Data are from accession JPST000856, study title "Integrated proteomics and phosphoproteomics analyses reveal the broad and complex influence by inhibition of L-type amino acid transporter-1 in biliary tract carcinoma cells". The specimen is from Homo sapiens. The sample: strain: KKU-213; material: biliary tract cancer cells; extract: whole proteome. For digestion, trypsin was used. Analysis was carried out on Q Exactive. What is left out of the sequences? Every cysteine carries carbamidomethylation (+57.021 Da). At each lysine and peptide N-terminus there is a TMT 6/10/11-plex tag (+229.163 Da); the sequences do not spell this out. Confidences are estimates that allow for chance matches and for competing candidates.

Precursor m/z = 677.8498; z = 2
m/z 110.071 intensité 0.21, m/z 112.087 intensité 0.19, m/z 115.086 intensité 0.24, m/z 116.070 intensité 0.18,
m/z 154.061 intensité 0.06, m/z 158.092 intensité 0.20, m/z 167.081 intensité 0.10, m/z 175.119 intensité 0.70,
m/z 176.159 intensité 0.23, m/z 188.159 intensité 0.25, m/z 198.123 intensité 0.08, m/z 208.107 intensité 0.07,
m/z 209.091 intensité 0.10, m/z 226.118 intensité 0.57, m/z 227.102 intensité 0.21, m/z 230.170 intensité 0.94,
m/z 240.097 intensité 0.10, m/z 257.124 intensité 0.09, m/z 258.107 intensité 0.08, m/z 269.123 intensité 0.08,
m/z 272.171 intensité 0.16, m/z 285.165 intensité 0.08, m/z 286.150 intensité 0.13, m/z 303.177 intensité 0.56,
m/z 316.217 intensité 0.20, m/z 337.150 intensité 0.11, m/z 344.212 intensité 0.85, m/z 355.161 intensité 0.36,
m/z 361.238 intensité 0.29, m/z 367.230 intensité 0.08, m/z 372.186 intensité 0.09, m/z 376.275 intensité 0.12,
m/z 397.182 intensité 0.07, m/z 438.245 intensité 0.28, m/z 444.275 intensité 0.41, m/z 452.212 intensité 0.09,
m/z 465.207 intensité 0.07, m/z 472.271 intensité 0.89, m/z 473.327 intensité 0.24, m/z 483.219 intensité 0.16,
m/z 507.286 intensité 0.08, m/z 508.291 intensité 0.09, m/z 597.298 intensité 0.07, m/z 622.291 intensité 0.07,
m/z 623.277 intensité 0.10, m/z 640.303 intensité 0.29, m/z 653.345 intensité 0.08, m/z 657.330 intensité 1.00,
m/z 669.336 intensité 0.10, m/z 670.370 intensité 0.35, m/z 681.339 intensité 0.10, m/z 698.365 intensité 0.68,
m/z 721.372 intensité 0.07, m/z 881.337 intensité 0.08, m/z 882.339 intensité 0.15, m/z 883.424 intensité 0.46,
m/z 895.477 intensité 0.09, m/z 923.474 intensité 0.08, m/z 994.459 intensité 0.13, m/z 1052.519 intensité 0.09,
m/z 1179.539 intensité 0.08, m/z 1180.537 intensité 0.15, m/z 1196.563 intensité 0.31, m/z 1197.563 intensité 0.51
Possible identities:
* NQPEPQEQR 0.99
Modified residues: only the fixed ones; Elemental formula: C53[13C]4H92N17[15N]O20; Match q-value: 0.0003; Organism: Homo sapiens; Measured neutral mass: 1353.685 Da
Fragment ions: 112.087 is imm(R-NH3), 158.092 is y1-NH3, 175.119 is y1, 198.123 is QP-CO internal, 209.091 is PE-H2O internal, 226.118 is QP internal, 227.102 is PE internal, 230.170 is tag ion, 240.097 is QE-H2O internal, 258.107 is QE internal, 285.165 is y2-H2O, 286.150 is y2-NH3, 303.177 is y2, 316.217 is a1, 337.150 is QPE-H2O internal, 344.212 is b1, 355.161 is QPE internal, 444.275 is a2, 452.212 is QPEP internal, 472.271 is b2, 483.219 is PQEQ internal, 640.303 is y5-NH3, 657.330 is y5, 669.336 is precursor-NH3^2, 670.370 is a4, 681.339 is b4-NH3, 698.365 is b4, 883.424 is y7, 895.477 is a6, 923.474 is b6, 994.459 is y8-NH3, 1052.519 is b7